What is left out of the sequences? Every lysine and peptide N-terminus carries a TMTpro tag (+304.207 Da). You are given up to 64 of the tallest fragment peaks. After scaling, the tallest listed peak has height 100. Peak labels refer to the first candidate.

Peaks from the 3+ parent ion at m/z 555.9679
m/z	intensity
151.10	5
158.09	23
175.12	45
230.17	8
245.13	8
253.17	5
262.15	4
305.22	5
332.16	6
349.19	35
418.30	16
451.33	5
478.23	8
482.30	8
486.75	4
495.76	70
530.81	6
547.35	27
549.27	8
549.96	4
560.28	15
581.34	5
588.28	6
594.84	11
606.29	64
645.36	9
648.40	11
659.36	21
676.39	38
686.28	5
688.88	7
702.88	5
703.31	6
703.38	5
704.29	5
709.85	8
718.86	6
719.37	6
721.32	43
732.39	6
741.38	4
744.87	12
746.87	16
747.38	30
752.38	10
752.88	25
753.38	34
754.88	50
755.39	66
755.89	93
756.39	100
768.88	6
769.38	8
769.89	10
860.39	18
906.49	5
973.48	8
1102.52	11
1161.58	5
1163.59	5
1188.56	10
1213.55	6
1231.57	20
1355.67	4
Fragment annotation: y1-17 at 158.09 | y1 at 175.12 | y2-17 at 245.13 | y2 at 262.15 | tag ion at 305.22 | y3-17 at 332.16 | y3 at 349.19 | b1 at 418.30 | y4 at 478.23 | y9-18^2+ at 486.75 | y9^2+ at 495.76 | b6^2+ at 530.81 | b2 at 547.35 | y5 at 549.27 | prec-18^3+ at 549.96 | y10^2+ at 560.28 | y6-18 at 588.28 | b8^2+ at 594.84 | y6 at 606.29 | a3 at 648.40 | b9^2+ at 659.36 | b3 at 676.39 | b10^2+ at 702.88 | y7-18 at 703.31 | b10^2+ isotope at 703.38 | y7-17 at 704.29 | y7 at 721.32 | y8-17 at 860.39 | y9-17 at 973.48 | y10-17 at 1102.52 | y11-17 at 1231.57
Best candidate: LEELRDGAESSR
Match confidence: confident
Error: +9.9 ppm
Intensity explained: 49%
Bonds covered: 10 of 11
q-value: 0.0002
Species: Mus musculus
Precursor neutral mass: 1664.882 Da

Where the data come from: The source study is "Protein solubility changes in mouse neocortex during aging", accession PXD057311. The analysed material came from Mus musculus. Experimental condition: run type: fraction series; material: neocortex; fraction: basic pH fraction 42. The protease here was trypsin. Mass spectrometer: Orbitrap Exploris 480. Fragmentation method: HCD.